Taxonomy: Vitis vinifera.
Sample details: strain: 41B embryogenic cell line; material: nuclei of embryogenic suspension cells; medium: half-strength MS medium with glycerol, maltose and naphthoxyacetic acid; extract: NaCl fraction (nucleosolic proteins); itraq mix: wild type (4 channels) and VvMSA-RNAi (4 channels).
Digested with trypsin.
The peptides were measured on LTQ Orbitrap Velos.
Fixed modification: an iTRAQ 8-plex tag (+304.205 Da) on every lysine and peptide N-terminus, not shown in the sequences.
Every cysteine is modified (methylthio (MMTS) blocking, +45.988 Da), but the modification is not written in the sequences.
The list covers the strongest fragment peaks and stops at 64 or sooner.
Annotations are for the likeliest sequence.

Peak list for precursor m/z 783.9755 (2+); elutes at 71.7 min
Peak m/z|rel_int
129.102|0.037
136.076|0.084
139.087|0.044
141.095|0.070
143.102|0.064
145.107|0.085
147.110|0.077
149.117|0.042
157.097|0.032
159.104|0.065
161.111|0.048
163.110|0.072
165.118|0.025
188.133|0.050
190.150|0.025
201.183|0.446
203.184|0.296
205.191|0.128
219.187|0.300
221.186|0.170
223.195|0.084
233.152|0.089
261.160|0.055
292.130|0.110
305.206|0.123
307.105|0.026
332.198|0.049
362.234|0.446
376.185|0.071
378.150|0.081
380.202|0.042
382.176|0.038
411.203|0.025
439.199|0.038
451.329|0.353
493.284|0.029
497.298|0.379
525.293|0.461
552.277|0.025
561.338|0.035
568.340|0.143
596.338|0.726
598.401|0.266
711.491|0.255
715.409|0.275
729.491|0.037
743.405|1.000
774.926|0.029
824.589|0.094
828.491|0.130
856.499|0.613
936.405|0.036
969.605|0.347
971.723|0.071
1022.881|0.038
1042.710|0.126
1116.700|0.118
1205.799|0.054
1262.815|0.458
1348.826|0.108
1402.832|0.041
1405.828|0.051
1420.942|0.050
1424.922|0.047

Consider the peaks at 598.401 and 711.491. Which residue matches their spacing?
The gap amounts to 113.090; the matching residue is leucine or isoleucine (L/I) at residue mass 113.084.

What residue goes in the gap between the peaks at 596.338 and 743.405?
For a gap of 147.067, the match is phenylalanine (F), with residue mass 147.068.

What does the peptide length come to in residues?
A total of 8 residues.

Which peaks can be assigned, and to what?
ion	m/z
b4+	743.405
b3+	596.338
b5+	856.499
b2+	525.293
b1+	362.234
a2+	497.298
y1+	451.329
b6+	969.605
a4+	715.409
y2+	598.401
y3+	711.491
a3+	568.340
y6+	1042.710
b7+	1116.700
y4+	824.589
immonium Y	136.076
internal-FI	261.160
internal-AFI	332.198
internal-YAF	382.176

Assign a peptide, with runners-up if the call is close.
GYAFILFK
Confidence in the match: 99%